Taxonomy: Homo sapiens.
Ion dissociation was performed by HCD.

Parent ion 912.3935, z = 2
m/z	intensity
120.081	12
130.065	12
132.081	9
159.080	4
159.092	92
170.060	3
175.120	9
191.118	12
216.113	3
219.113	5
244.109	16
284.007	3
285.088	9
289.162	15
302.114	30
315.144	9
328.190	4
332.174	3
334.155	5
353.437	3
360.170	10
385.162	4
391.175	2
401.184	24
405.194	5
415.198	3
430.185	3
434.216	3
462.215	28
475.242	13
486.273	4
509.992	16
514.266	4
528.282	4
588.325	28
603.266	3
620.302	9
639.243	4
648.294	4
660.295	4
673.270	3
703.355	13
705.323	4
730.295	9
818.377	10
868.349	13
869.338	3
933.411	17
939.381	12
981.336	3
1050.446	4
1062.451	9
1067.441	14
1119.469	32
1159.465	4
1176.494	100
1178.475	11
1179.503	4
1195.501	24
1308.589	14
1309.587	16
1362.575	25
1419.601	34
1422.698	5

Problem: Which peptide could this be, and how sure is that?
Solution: AFWGWGGEDDDLWNR
Confidence: 99%

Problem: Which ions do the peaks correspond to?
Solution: 175.120 [y1], 289.162 [y2], 475.242 [y3], 588.325 [y4], 703.355 [y5], 818.377 [y6], 933.411 [y7], 1062.451 [y8], 1119.469 [y9], 1176.494 [y10], 1362.575 [y11], 1419.601 [y12], 219.113 [b2], 405.194 [b3], 462.215 [b4], 648.294 [b5], 705.323 [b6], 1159.465 [y10-NH3], 191.118 [a2], 620.302 [a5], 216.113 [int. WG-CO], 244.109 [int. WG], 334.155 [int. FW], 391.175 [int. FWG], 415.198 [int. DLW], 430.185 [int. WGW], 120.081 [imm F], 159.092 [imm W]

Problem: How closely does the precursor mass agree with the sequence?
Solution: Since the calculated m/z is 912.3922, the error works out to +1.4 ppm.

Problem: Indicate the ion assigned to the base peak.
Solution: m/z 1176.494 is y10: the last 10 residues (GGEDDDLWNR), charge 1+.

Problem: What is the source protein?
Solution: Beta-1,4-galactosyltransferase 5 (B4GALT5, O43286), residues 292 to 306 (other genes whose proteins hold it: 1).